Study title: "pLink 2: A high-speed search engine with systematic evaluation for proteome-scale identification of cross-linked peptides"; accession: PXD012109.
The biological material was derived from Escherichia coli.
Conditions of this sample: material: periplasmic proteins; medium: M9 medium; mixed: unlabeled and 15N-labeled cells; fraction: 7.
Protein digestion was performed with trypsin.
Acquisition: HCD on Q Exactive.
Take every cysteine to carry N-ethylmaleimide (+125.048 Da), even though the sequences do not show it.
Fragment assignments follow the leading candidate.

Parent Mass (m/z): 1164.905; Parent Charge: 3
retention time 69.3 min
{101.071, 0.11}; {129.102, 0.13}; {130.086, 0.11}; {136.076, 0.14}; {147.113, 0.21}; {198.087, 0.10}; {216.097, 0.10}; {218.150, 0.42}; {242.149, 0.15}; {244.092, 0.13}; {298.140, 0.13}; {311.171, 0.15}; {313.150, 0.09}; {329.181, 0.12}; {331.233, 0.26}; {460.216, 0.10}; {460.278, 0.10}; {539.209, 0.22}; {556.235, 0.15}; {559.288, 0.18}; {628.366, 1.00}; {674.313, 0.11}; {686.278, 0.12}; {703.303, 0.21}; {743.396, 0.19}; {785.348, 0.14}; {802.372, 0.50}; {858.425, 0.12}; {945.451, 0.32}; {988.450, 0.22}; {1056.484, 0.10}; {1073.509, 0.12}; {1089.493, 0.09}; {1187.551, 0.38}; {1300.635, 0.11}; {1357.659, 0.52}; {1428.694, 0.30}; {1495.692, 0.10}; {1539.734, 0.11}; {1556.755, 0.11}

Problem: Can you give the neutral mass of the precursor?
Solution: 3491.693 Da [(m/z − 1.00728) × 3].

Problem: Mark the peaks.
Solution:
a1 101.071
y1-H2O 129.102
y1-NH3 130.086
immonium Y 136.076
y1 147.113
a2 216.097
y2 218.150
internal LQ 242.149
b2 244.092
internal PAE 298.140
internal LQS-H2O 311.171
a3 313.150
internal LQS 329.181
y3 331.233
internal PSGAF 460.216
y4 460.278
b6-NH3 539.209
b6 556.235
internal PSGAFV 559.288
y6 628.366
b7-NH3 686.278
b7 703.303
y7 743.396
b8-NH3 785.348
b8 802.372
y8 858.425
y9 945.451
b9 988.450
y10-NH3 1056.484
y10 1073.509
b10 1089.493
y11 1187.551
y12 1300.635
y13 1357.659
y14 1428.694
b14 1495.692
y15-NH3 1539.734
y15 1556.755

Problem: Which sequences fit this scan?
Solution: QDPSGAFVWTTYAALQSLQAGLNQSDDPAEIAK [99%]

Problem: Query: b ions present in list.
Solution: b2, b6, b7, b8, b9, b10 and b14.

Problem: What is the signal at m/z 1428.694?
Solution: The peak at m/z 1428.694 is assigned to y14, which represents the last 14 residues (AGLNQSDDPAEIAK), charge 1+.

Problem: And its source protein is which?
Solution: Leu/Ile/Val-binding protein (livJ, P0AD98), residues 293 to 325 (shared; other genes: 1).

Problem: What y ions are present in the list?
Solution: y1, y2, y3, y4, y6, y7, y8, y9, y10, y11, y12, y13, y14 and y15.